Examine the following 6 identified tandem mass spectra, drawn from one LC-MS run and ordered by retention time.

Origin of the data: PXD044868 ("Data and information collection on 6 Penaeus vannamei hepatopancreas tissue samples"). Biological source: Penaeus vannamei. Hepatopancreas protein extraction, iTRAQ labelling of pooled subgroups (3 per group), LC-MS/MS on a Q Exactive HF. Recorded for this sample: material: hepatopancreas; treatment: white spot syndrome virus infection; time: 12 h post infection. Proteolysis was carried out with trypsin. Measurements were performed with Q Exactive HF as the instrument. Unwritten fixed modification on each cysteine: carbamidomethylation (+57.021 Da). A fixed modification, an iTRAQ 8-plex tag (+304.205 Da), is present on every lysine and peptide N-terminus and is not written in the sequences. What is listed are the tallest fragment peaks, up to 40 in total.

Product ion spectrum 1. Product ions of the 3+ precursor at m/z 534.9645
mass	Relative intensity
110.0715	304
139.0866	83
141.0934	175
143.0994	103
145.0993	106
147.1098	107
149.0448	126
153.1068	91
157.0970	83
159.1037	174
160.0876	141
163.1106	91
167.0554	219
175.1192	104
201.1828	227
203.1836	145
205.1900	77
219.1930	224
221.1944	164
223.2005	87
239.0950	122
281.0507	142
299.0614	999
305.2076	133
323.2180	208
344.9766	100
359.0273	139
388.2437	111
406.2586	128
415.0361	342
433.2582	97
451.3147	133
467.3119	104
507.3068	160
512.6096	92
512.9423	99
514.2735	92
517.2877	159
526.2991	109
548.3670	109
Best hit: QHEQNNPK
Match probability: 90%
Chemical formula: C54[13C]14H111N21[15N]2O21
Observed mass: 1601.872 Da
Ions assigned: y1 (451.3147), y2 (548.3670), y6++ (517.2877), imm H (110.0715)

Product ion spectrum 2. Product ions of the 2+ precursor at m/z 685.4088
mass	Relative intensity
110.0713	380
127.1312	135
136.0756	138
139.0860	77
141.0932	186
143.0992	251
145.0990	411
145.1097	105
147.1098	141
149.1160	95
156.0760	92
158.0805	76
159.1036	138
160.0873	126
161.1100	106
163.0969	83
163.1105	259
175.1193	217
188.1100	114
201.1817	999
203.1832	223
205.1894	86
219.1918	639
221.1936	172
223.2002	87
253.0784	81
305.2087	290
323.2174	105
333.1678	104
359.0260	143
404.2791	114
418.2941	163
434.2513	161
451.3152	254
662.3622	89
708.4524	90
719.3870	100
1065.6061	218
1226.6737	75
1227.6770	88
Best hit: IEDGTVK
Match probability: 90%
Chemical formula: C46[13C]14H104N14[15N]2O19
Observed mass: 1368.803 Da
Ions assigned: y1 (451.3152), y4 (708.4524), b1 (418.2941), b3 (662.3622), b4 (719.3870), intact tag (305.2087)

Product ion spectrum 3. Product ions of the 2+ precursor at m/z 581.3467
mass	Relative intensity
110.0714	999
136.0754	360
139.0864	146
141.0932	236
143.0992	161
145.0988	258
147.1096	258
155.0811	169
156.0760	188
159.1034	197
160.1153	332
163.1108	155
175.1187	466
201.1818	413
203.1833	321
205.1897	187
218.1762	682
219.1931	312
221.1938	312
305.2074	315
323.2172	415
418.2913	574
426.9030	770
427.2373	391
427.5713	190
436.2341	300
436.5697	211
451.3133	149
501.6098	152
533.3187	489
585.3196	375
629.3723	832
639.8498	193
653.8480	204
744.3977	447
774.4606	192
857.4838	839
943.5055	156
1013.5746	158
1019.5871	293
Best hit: IDLQVNR
Match probability: 98%
Chemical formula: C43[13C]7H88N15[15N]O15
Observed mass: 1160.679 Da
Ions assigned: y1 (175.1187), y5 (629.3723), y6 (744.3977), b1 (418.2913), b2 (533.3187), b4 (774.4606)

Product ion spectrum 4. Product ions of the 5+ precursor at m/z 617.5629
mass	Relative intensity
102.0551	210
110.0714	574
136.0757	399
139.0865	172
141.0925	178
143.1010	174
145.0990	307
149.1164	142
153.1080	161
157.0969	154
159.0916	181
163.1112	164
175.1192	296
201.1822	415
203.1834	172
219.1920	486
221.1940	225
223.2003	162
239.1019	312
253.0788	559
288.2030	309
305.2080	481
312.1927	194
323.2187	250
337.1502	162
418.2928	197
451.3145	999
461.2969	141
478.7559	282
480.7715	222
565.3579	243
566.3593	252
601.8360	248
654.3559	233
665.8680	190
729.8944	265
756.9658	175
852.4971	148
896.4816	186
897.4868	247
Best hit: EREIQIEQQISEVSNLKK
Match probability: 90%
Chemical formula: C113[13C]21H231N36[15N]3O42
Observed mass: 3082.778 Da
Ions assigned: y1 (451.3145), y8++ (756.9658), b5++ (480.7715), b7++ (601.8360), b8++ (665.8680), b9++ (729.8944), imm E (102.0551)

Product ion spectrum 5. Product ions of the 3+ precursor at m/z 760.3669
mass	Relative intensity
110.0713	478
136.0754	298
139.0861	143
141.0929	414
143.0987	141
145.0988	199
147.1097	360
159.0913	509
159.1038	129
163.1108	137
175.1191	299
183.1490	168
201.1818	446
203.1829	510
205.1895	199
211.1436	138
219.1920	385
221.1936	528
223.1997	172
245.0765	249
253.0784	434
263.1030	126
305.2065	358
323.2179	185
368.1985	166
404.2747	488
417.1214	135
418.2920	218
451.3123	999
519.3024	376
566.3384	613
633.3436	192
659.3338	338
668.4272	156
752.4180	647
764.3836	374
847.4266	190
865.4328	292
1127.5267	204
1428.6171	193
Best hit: VDGGMTFDEGDVWDK
Match probability: 90%
Chemical formula: C86[13C]14H151N23[15N]2O33S
Observed mass: 2278.079 Da
Ions assigned: y1 (451.3123), y2 (566.3384), y3 (752.4180), b1 (404.2747), b2 (519.3024), b4 (633.3436), b5 (764.3836), b6 (865.4328), b8 (1127.5267), b11 (1428.6171), y3-NH3++ (368.1985), b6-H2O (847.4266), int DE (245.0765), int DEGD (417.1214), imm W (159.0913)

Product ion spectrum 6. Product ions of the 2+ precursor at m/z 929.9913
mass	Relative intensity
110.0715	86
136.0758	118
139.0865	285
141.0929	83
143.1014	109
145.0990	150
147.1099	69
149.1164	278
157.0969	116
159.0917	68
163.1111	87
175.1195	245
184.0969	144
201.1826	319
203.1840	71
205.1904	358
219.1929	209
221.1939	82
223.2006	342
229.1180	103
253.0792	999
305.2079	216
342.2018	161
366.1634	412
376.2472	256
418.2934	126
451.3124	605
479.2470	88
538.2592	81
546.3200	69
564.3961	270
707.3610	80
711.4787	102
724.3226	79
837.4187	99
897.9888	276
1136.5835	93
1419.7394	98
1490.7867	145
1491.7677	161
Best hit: ASM(ox)IWIIGEYAER
Match probability: 90%
Chemical formula: C77[13C]7H131N20[15N]O24S
Observed mass: 1857.968 Da
Ions assigned: y1 (175.1195), y4 (538.2592), y6 (724.3226), y7 (837.4187), y9 (1136.5835), b1 (376.2472), b3-CH4SO (546.3200), parent-CH4SO++ (897.9888), imm Y (136.0758), imm W (159.0917)